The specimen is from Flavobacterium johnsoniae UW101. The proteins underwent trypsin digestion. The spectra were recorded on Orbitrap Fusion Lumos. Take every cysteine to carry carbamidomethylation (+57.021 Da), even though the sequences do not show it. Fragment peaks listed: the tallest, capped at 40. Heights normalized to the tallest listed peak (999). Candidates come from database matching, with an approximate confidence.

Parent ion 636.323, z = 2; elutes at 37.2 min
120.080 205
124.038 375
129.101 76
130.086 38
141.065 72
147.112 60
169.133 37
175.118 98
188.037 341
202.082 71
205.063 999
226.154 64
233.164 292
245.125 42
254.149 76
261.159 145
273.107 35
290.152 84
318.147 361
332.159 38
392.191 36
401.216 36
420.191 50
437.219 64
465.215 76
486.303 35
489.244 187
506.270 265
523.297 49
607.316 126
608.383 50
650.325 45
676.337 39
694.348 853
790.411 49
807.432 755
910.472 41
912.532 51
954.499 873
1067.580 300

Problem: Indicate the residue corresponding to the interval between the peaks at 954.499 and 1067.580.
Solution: Taking the difference yields 113.081, in agreement with leucine or isoleucine (L/I), residue mass 113.084.

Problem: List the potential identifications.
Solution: GM[Oxidation]IFISTPFSR [99%]

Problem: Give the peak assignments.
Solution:
175.118 y1 +R
506.270 y4 +PFS
607.316 y5 +T
694.348 y6 +S
807.432 y7 +I
954.499 y8 +F
1067.580 y9 +I
205.063 b2 +GM[Oxidation]
318.147 b3 +I
465.215 b4 +F
245.125 y2-NH3
392.191 y3-NH3
489.244 y4-NH3
676.337 y6-H2O
790.411 y7-NH3
141.065 b2-CH4SO
254.149 b3-CH4SO
401.216 b4-CH4SO
290.152 a3
437.219 a4
233.164 int. IF-CO
261.159 int. IF
332.159 int. PFS
120.080 Imm-F

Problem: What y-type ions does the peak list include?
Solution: y1, y4, y5, y6, y7, y8 and y9.

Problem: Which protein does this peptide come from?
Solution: N-acetylneuraminate synthase (Fjoh_0305, A5FN74), residues 103 to 113.